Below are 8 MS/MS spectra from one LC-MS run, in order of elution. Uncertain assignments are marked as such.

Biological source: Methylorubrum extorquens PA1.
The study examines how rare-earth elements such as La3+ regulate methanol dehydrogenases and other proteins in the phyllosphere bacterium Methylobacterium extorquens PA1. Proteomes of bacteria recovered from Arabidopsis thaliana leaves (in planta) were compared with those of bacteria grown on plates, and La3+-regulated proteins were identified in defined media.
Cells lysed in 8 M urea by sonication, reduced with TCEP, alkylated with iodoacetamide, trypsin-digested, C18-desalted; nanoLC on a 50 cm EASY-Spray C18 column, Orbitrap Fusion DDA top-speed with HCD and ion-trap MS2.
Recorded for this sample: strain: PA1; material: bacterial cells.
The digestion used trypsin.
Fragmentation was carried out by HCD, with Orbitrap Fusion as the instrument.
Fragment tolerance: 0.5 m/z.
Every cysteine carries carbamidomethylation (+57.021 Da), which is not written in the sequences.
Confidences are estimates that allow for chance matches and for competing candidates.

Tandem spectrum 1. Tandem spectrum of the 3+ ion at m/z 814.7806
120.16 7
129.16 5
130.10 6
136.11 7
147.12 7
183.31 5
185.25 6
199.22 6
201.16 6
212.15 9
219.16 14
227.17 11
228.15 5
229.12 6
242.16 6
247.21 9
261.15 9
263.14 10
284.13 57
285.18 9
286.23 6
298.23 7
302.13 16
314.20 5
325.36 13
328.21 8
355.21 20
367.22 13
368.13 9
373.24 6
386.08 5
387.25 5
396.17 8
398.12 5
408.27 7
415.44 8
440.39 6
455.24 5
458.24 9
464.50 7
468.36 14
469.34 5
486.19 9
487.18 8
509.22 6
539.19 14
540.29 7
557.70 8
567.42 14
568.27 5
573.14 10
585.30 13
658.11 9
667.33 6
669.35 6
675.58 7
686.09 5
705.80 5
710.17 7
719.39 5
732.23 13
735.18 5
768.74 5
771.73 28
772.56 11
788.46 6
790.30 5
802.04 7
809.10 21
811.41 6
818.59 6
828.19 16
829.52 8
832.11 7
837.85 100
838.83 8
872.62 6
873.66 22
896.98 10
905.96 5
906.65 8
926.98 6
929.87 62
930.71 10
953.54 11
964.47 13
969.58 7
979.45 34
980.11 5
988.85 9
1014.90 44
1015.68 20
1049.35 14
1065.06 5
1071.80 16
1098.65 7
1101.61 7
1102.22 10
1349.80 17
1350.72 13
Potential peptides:
1) TSLLAVIAPNLPCKPNTLMFNK (0.99)
Chemical formula: C110H184N28O30S2
Precursor error: +1.0 ppm
Explained intensity: 42%
Backbone bonds with an ion: 12 of 21
Specificity: one end was not made by the enzyme
Annotated peaks:
- F immonium, 120.16
- y1-H2O+, 129.16
- y1-NH3+, 130.10
- y1+, 147.12
- y2+, 261.15
- b3-H2O+, 284.13
- b3+, 302.13
- y3+, 408.27
- a5+, 458.24
- b5+, 486.19
- y4+, 539.19
- y4+ M+1, 540.29
- b6-H2O+, 567.42
- b6-H2O+ M+1, 568.27
- b6+, 585.30
- y12++, 732.23
- b15++, 788.46
- p-H2O+++, 809.10
- y14++, 837.85
- y16++, 929.87
- y8+, 964.47
- y17++, 979.45
- y18++, 1014.90

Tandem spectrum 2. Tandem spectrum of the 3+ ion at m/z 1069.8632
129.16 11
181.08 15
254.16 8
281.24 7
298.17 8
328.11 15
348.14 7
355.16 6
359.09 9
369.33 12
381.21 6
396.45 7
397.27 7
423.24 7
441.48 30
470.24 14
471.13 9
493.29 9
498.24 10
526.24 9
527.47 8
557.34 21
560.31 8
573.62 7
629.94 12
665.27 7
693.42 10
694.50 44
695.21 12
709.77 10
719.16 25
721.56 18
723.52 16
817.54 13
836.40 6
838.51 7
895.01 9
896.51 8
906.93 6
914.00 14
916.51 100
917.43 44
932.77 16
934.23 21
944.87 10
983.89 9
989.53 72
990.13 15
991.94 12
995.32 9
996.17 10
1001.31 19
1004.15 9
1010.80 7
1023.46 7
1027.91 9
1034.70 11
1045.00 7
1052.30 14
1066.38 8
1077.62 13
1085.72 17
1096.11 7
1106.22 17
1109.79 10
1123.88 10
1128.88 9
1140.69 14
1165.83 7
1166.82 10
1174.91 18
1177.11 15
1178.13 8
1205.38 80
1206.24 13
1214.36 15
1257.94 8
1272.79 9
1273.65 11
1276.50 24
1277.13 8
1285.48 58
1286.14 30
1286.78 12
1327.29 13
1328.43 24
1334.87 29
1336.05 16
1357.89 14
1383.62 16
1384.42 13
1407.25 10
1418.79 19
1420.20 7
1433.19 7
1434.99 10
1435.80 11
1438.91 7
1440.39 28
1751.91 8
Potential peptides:
1) AGIPTVVCGPGSIDQAHQ[Deamidated]PDEFITLDELAR (0.40)
2) AGIPTVVCGPGSIDQ[Deamidated]AHQPDEFITLDELAR (0.40)
3) AGIPTVVCGPGSIDQAHQPDEFITLDELAR with an M+1 precursor (0.05)
4) anything else (0.15)
Annotated peaks, taking the likeliest candidate:
- b2+, 129.16
- y3+ or y6++, 359.09
- y4-H2O+, 470.24
- y7+, 817.54
- y27+++, 989.53
- b21++, 1066.38
- y9+, 1077.62
- y20++, 1128.88
- y21++, 1177.11
- y22++, 1205.38
- y23++, 1285.48
- y12+, 1418.79

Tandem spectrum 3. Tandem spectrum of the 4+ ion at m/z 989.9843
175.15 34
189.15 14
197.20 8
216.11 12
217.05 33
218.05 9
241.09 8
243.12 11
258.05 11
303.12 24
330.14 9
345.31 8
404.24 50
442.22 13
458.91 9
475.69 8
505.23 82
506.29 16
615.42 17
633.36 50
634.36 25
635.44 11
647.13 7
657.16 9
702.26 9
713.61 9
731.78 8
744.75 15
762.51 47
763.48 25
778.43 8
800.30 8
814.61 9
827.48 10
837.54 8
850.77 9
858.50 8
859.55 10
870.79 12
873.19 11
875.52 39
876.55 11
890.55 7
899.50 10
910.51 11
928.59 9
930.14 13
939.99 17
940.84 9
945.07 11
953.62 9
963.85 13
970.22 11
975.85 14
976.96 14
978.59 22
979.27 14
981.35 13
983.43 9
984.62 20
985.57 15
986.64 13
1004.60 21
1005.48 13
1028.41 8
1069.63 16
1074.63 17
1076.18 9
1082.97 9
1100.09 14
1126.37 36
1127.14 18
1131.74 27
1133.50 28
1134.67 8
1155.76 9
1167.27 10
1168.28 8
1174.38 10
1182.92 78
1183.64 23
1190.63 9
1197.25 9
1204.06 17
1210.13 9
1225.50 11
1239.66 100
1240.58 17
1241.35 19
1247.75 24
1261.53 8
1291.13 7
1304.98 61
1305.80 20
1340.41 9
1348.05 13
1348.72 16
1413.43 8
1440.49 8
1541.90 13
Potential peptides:
1) SEIETVYRPDGGPFFDRN[Deamidated]GLLLMSQEELEQTTQR (0.60)
2) SEIETVYRPDGGPFFDRNGLLLMSQEELEQTTQR with an M+1 precursor (0.25)
3) anything else (0.15)
Annotated peaks, taking the likeliest candidate:
- y1+, 175.15
- a2+, 189.15
- b2+, 217.05
- y2+, 303.12
- b3+, 330.14
- y3+, 404.24
- y4+, 505.23
- y4+ M+1, 506.29
- y5+, 633.36
- y5+ M+1, 634.36
- y6+, 762.51
- y6+ M+1, 763.48
- y7-NH3+, 858.50
- y7+, 875.52
- y7+ M+1, 876.55
- b8+, 978.59
- y8+, 1004.60
- y8+ M+1, 1005.48
- b27+++, 1028.41
- b20++, 1126.37
- y19++, 1131.74
- y9+, 1133.50
- y9+ M+1, 1134.67
- y30+++, 1167.27
- b21++, 1182.92
- b10+, 1190.63
- y31+++, 1210.13
- b22++, 1239.66
- b11+ or y32+++, 1247.75
- y10+, 1261.53
- b23++, 1304.98
- y11+ or b24++, 1348.72
- b27++, 1541.90

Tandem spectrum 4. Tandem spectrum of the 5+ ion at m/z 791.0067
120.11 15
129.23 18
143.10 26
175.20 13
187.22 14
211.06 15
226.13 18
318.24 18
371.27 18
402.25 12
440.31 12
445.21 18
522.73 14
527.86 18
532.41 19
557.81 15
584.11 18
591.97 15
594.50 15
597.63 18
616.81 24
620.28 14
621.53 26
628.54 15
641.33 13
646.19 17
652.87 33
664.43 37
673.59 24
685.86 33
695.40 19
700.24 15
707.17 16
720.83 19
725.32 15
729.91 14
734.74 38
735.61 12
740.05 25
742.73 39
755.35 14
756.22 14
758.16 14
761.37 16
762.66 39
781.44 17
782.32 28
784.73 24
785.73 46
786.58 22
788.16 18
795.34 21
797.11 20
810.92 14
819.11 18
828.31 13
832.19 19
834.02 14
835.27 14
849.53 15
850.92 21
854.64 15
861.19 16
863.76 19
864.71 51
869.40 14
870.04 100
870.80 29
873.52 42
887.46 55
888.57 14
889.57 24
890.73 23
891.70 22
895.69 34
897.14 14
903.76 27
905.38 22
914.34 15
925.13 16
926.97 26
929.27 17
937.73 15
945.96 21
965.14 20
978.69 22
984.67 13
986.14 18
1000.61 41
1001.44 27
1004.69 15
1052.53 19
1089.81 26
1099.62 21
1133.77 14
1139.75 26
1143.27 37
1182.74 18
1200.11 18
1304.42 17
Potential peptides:
1) GLM[Oxidation]AKPSGEIIETPIISNFKEGLDVLEYFNSTHGAR with an M+1 precursor (0.55)
2) GLM[Oxidation]AKPSGEIIETPIISN[Deamidated]FKEGLDVLEYFNSTHGAR (0.15)
3) anything else (0.30)
Annotated peaks, taking the likeliest candidate:
- F immonium, 120.11
- a2+, 143.10
- y1+, 175.20
- b3+, 318.24
- y4+, 440.31
- y6+, 628.54
- y7+, 742.73
- b16++, 834.02
- y23+++, 870.04
- b9+, 887.46
- b9+ M+1, 888.57
- y8+, 889.57
- b10+, 1000.61
- b10+ M+1, 1001.44
- y9+, 1052.53
- y23++, 1304.42

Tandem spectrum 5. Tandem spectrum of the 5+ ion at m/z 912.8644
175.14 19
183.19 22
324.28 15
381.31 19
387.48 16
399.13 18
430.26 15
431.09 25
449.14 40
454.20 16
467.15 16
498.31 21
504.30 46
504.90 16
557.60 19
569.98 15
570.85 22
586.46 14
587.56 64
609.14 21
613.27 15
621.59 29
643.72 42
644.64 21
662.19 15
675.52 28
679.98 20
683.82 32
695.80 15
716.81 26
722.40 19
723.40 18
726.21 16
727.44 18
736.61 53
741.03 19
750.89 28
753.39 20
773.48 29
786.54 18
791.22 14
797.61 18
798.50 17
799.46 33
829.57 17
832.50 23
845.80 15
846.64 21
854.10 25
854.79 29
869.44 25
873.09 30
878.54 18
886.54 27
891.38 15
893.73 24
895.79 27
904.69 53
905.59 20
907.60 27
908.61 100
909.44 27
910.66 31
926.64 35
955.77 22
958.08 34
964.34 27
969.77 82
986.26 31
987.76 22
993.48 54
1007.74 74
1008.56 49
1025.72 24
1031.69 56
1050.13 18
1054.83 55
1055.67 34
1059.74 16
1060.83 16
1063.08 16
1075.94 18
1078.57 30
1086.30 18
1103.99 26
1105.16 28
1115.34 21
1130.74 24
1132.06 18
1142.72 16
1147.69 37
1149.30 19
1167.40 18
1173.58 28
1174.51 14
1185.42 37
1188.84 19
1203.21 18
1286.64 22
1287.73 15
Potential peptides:
1) IADRMEDNLDLIALAETWDN[Deamidated]GKPIRETTAADIPLAIDHWR (0.40)
2) IADRMEDN[Deamidated]LDLIALAETWDNGKPIRETTAADIPLAIDHWR (0.05)
3) anything else (0.55)
The fragments leave the site open.
Annotated peaks, taking the likeliest candidate:
- y1+, 175.14
- y3+, 498.31
- b5+ or b10++, 587.56
- y4+, 613.27
- y6+, 797.61
- y7+, 910.66
- y24+++, 926.64
- y25+++, 969.77
- y26+++, 993.48
- y8+, 1007.74
- y8+ M+1, 1008.56
- y28+++, 1054.83
- y20++, 1130.74
- b10+, 1173.58
- b10+ M+1, 1174.51
- b32+++, 1185.42
- b11+, 1286.64
- b11+ M+1, 1287.73

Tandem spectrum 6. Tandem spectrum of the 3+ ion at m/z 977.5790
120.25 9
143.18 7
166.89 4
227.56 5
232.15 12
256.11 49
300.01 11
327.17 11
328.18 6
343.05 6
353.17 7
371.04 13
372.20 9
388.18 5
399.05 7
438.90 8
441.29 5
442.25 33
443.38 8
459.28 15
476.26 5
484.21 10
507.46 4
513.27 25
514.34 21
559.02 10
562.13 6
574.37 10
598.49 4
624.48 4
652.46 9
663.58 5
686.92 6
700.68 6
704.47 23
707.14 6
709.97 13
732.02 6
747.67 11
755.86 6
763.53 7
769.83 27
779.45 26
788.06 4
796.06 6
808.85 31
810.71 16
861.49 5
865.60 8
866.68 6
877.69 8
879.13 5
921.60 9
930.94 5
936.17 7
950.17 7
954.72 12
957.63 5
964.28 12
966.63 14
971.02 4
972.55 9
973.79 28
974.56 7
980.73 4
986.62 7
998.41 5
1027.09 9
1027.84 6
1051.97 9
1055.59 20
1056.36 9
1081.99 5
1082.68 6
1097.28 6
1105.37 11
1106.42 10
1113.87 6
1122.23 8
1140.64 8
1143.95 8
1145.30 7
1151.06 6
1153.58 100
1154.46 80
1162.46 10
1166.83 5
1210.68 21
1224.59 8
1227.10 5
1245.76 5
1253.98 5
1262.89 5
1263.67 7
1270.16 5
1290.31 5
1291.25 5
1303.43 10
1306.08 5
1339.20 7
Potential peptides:
1) [Carbamyl]-VLADALPVGPLLIGPAKPAHILTPSVTAR (0.40)
2) anything else (0.60)
Annotated peaks:
- b1+, 143.18
- b2+, 256.11
- b3+, 327.17
- b4+, 442.25
- b4+ M+1, 443.38
- b5+, 513.27
- y19+++, 652.46
- y16++, 808.85
- b9-H2O+, 861.49
- y18++, 921.60
- y9+, 957.63
- y20++, 1027.09
- y21++, 1055.59
- y23++, 1153.58
- y12+, 1262.89

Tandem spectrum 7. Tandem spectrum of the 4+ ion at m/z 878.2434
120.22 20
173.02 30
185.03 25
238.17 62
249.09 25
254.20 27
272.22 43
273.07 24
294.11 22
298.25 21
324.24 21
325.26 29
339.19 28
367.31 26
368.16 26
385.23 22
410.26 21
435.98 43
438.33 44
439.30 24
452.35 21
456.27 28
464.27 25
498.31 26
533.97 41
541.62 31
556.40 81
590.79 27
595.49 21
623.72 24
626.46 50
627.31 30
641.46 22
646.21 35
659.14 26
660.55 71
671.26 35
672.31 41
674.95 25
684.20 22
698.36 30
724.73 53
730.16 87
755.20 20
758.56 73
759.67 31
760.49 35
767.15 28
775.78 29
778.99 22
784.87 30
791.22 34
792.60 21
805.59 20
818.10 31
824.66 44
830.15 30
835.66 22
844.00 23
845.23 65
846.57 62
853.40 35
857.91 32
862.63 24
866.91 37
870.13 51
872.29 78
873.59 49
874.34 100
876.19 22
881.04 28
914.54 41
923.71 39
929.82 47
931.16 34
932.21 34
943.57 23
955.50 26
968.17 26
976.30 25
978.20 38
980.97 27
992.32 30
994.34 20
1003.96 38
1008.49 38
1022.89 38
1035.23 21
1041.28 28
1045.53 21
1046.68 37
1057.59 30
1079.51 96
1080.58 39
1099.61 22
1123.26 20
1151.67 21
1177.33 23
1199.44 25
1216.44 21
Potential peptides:
1) LASIALDGTDVASIKPLLK[Carbamyl]GPTLLAYSSDPVAAAK (0.30)
2) anything else (0.70)
Annotated peaks:
- b2+, 185.03
- b3-H2O+, 254.20
- b3+, 272.22
- b4-H2O+, 367.31
- b4+, 385.23
- b5+, 456.27
- y6+, 556.40
- y7+, 671.26
- y8+, 758.56
- y8+ M+1, 759.67
- y17++, 866.91
- b20++, 1003.96
- y10+, 1008.49
- y11+, 1079.51
- y11+ M+1, 1080.58
- b24++, 1216.44

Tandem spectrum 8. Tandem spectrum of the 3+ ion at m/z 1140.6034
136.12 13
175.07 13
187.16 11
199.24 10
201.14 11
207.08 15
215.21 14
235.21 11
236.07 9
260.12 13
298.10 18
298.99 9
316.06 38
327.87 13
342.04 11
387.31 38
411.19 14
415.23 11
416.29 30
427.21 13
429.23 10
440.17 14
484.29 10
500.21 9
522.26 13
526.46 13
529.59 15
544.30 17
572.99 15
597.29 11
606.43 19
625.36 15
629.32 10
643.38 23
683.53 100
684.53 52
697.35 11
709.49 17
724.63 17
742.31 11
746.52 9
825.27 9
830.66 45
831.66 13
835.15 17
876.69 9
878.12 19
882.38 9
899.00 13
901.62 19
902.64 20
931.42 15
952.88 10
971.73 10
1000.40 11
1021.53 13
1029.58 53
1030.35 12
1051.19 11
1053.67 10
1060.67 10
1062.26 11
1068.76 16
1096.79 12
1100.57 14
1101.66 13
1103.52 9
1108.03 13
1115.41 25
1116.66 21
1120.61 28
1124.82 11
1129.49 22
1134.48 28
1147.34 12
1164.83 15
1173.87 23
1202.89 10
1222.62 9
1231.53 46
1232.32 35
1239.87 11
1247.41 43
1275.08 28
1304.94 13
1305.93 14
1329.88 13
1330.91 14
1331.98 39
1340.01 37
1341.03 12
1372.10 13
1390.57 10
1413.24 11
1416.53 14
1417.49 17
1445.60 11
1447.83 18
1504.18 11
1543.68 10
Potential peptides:
1) YATPGVGLISPPPHHDIYSIEDLAQLIFDLK (0.35)
2) anything else (0.65)
Annotated peaks:
- Y immonium, 136.12
- a2+, 207.08
- b2+, 235.21
- y2+, 260.12
- b4-H2O+, 415.23
- y4+, 522.26
- y9+, 1060.67
- y21++, 1231.53
- y25++, 1416.53